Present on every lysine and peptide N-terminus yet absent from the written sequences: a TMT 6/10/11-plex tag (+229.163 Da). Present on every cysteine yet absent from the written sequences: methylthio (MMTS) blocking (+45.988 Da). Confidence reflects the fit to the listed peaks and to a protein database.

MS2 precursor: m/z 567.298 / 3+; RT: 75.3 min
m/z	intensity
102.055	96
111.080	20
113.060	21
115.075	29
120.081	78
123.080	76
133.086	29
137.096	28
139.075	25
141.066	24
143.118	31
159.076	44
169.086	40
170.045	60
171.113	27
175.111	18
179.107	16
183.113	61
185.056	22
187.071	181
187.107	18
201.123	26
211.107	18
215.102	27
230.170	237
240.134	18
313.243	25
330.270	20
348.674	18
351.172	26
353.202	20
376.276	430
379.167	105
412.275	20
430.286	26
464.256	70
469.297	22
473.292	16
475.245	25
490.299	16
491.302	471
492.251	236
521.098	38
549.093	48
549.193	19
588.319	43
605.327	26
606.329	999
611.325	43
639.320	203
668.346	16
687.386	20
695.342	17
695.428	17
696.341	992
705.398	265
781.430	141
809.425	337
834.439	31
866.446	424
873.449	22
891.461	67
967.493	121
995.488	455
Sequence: CLFGLGEVDDK 0.99
Mods: only the fixed ones
Molecular formula: C69[13C]8H124N14[15N]2O22S2
Theoretical neutral mass: 1698.8727 Da
Cleavages seen: 10 of 10
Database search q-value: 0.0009
Neutral mass: 1698.872 Da
Order not shown by the fragments: none
Ions assigned:
102.055	96	imm(E)
111.080	20	unassigned
113.060	21	unassigned
115.075	29	unassigned
120.081	78	imm(F)
123.080	76	unassigned
133.086	29	unassigned
137.096	28	unassigned
139.075	25	unassigned
141.066	24	unassigned
143.118	31	internal GL-28
159.076	44	internal GE-28
169.086	40	unassigned
170.045	60	unassigned
171.113	27	internal GL
175.111	18	unassigned
179.107	16	unassigned
183.113	61	unassigned
185.056	22	unassigned
187.071	181	internal GE
187.107	18	internal VD-28
201.123	26	unassigned
211.107	18	unassigned
215.102	27	internal VD
230.170	237	tag ion
240.134	18	unassigned
313.243	25	unassigned
330.270	20	unassigned
348.674	18	unassigned
351.172	26	a1
353.202	20	y4^2+
376.276	430	y1
379.167	105	b1
412.275	20	unassigned
430.286	26	unassigned
464.256	70	a2
469.297	22	unassigned
473.292	16	y2-18
475.245	25	unassigned
490.299	16	unassigned
491.302	471	y2
492.251	236	b2
521.098	38	unassigned
549.093	48	unassigned
549.193	19	unassigned
588.319	43	y3-18
605.327	26	unassigned
606.329	999	y3
611.325	43	a3
639.320	203	b3
668.346	16	a4
687.386	20	y4-18
695.342	17	unassigned
695.428	17	unassigned
696.341	992	b4
705.398	265	y4
781.430	141	a5
809.425	337	b5
834.439	31	y5
866.446	424	b6
873.449	22	y6-18
891.461	67	y6
967.493	121	a7
995.488	455	b7

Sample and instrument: The sample originates from Mus musculus. Sample conditions: strain: C57BL/6J; material: quadriceps muscle; extract: TiO2 phosphopeptide enrichment (acetyl-lysine flow-through); sex: male; mixed groups: young, aged, aged + Corylin, pooled reference. Cleavage enzyme: trypsin. The instrument used was Orbitrap Fusion Lumos.